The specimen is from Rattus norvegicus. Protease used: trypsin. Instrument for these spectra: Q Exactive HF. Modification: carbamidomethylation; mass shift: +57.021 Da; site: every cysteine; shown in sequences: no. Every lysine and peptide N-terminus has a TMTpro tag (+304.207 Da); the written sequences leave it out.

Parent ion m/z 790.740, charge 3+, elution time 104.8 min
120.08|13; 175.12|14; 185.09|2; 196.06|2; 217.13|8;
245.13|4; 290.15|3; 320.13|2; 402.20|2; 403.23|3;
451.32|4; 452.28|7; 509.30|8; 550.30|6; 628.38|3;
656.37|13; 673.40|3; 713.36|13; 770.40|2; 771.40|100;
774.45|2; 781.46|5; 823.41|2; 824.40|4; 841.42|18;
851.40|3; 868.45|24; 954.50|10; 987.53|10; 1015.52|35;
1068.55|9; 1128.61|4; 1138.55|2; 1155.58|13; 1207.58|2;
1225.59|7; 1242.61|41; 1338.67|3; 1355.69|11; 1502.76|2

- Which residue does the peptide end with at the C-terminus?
  It is arginine (R).

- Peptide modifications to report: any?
  None.

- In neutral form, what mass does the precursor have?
  2369.198 Da, obtained as 3 × (m/z − 1.00728).

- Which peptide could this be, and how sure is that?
    FGFDPFISSNIQYFLDR (prob. 0.99)

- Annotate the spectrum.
  immonium F 120.08
y1 175.12
internal PF-CO 217.13
internal PF 245.13
y2 290.15
internal GFD 320.13
internal ISSN 402.20
y3 403.23
b1 452.28
b2 509.30
y4 550.30
a3 628.38
b3 656.37
y5 713.36
b4 771.40
y6-H2O 823.41
y6-NH3 824.40
y6 841.42
b5 868.45
y7 954.50
a6 987.53
b6 1015.52
y8 1068.55
b7 1128.61
y9-NH3 1138.55
y9 1155.58
y10-NH3 1225.59
y10 1242.61
y11-NH3 1338.67
y11 1355.69
y12 1502.76

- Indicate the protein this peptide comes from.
  Protein-serine/threonine kinase (Pdk3, A6IPZ9), residues 137 to 153.

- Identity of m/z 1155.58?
  The peak at m/z 1155.58 is the ion y9, which here means the last 9 residues (SNIQYFLDR), charge 1+.

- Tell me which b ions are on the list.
  b1, b2, b3, b4, b5, b6 and b7.